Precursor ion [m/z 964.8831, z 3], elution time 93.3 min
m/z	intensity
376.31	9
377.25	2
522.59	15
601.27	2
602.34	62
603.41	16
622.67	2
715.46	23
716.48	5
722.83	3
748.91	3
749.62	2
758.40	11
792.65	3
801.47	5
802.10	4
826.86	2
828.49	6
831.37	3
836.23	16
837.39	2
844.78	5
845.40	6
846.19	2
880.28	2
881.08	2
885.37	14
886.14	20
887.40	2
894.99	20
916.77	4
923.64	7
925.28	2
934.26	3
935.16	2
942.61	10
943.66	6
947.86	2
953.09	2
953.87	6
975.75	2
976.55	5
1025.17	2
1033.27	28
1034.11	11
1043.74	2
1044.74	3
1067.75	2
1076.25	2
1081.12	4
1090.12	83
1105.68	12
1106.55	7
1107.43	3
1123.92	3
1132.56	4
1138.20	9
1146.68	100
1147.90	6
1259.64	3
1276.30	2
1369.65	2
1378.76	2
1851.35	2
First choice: (tmt)-LMK(tmt)PDAELSASSVYNLLPEK(tmt) (99%)
Modified residues: a TMT 6/10/11-plex tag on the N-terminus, a TMT 6/10/11-plex tag on K3 and a TMT 6/10/11-plex tag on K20; Formula: C122[13C]12H221N26[15N]3O38S; Calculated monoisotopic mass: 2891.6287 Da; Backbone bonds with an ion: 8 of 19; Protein: Alpha-2-macroglobulin (A2M, P01023); Location: 606-625; Protein's organism: Homo sapiens; Residues whose order the peaks leave open: L1-D5, A6-A10, S11-V13, P18-E19
Ions assigned: 376.31 [y1+]; 377.25 [y1+ 13C]; 522.59 [b5++]; 602.34 [y3+]; 603.41 [y3+ 13C]; 715.46 [y4+]; 748.91 [b10-H2O++]; 758.40 [b10++]; 792.65 [b11-H2O++]; 828.49 [y5+]; 836.23 [b12-H2O++]; 881.08 [y14-H2O++]; 885.37 [b13-H2O++]; 894.99 [b13++]; 942.61 [y6+]; 943.66 [y6+ 13C]; 1033.27 [b15++]; 1043.74 [b5+]; 1105.68 [y7+]; 1106.55 [y7+ 13C]; 1378.76 [y10+]

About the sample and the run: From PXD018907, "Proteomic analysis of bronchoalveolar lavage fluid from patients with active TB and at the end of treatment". The sample was obtained from Homo sapiens. Recorded for this sample: material: bronchoalveolar lavage fluid supernatant; mixed groups: active TB pretreatment and end of treatment in one TMT set; extract: albumin and IgG depleted, C18 StageTip fractionated peptides; fraction: fraction 9. Protease: trypsin. Setup: Orbitrap Fusion Lumos, CID. The fragment scans are low resolution (about ±0.5 m/z).